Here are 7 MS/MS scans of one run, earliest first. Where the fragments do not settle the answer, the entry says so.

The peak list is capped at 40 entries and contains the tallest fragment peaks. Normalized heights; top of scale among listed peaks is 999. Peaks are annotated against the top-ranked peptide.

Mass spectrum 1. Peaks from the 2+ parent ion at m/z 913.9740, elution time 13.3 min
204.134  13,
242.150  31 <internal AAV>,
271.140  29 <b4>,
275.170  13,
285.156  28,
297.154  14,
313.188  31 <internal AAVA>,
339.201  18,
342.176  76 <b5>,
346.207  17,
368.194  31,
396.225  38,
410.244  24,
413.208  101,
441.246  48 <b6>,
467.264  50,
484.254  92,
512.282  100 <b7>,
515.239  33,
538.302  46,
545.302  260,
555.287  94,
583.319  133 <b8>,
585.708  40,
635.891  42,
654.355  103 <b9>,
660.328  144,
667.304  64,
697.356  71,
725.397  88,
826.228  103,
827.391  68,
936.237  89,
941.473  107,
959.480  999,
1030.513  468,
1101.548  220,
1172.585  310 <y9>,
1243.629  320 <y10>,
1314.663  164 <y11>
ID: AAGAAVAAATPWWLQDAR isolated at M+1, tentative; or AAGAAVAATAPWWLQDAR isolated at M+1, speculative
Two adjacent residues could be the other way round.
Precursor neutral mass: 1825.933 Da (M+1 peak)

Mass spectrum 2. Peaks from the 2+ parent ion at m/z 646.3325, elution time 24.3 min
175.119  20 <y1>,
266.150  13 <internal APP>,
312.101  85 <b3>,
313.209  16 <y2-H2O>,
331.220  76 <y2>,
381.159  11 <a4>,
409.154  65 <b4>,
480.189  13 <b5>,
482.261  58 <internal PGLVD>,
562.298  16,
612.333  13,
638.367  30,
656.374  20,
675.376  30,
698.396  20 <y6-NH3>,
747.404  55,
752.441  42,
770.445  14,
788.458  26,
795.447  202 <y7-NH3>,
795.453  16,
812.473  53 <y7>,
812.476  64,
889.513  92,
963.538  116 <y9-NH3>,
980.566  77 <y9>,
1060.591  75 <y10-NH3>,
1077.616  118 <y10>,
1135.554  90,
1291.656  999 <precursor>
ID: C[+39.9949]APPAPGLVDRR, fair
Precursor neutral mass: 1290.650 Da

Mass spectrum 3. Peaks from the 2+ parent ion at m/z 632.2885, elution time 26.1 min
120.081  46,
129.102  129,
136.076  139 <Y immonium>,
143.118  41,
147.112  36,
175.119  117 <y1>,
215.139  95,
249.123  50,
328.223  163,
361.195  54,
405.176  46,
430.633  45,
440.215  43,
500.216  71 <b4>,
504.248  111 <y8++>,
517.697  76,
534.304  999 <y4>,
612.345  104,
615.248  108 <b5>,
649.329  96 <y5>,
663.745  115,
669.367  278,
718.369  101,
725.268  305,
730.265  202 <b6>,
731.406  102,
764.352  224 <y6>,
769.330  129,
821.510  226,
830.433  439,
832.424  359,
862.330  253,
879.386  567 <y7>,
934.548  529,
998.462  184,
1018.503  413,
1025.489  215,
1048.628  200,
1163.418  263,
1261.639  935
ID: C[+39.9949]LKDDDPYVR, fair
Precursor neutral mass: 1262.562 Da

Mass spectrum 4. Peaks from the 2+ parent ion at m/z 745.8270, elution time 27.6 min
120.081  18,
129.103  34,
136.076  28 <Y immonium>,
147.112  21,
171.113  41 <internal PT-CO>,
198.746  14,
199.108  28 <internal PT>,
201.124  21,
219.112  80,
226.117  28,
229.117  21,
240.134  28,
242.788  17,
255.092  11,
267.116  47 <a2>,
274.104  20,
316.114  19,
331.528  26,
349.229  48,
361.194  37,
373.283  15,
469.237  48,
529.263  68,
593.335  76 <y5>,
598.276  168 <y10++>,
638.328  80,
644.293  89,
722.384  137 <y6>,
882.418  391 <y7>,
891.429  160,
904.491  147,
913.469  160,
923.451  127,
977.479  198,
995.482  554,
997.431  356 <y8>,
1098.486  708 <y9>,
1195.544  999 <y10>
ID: YMPTDC[+57.0215]EAAYIR isolated at M+1, firm
Theoretical neutral mass: 1488.6377 Da
Precursor neutral mass: 1489.639 Da (M+1 peak)

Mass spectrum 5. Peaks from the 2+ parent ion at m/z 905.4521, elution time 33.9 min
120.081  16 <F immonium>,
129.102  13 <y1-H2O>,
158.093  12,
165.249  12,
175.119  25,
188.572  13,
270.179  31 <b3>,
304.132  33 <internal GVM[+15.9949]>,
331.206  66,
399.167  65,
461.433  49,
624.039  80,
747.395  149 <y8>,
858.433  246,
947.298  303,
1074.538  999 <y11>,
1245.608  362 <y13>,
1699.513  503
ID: IGVM[+15.9949]FGNPETTSGGNALK isolated at M+1, tentative
Precursor neutral mass: 1808.890 Da (M+1 peak)

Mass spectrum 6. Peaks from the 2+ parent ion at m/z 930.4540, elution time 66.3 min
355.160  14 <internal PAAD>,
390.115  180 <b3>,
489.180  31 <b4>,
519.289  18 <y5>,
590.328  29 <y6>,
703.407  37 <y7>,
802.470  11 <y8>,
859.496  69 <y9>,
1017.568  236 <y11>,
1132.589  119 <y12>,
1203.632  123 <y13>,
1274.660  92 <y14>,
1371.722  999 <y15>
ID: C[+39.9949]VM[+15.9949]VPAADGTGVLAGSSIR, fair
Precursor neutral mass: 1858.893 Da

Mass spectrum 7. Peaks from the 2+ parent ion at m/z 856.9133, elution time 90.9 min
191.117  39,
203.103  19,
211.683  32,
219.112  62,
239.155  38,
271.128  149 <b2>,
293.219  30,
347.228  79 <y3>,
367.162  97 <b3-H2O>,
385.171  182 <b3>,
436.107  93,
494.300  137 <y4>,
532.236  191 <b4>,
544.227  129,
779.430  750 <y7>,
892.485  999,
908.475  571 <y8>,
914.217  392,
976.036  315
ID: [+27.9949]-LENFC[+57.0215]IEPTSFTVK, good
Theoretical neutral mass: 1711.8127 Da
Precursor neutral mass: 1711.812 Da

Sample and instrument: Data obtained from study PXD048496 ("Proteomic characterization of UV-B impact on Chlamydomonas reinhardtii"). The sample comes from Chlamydomonas reinhardtii. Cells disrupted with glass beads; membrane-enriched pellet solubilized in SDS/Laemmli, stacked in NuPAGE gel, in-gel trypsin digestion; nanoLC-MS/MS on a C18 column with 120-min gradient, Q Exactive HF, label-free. Experimental condition: material: cells, membrane-enriched pellet; treatment: control (UV-B blocked); time: 16 h; medium: High Salt Medium. The peptides come from proteins digested with trypsin. The instrument was Q Exactive HF.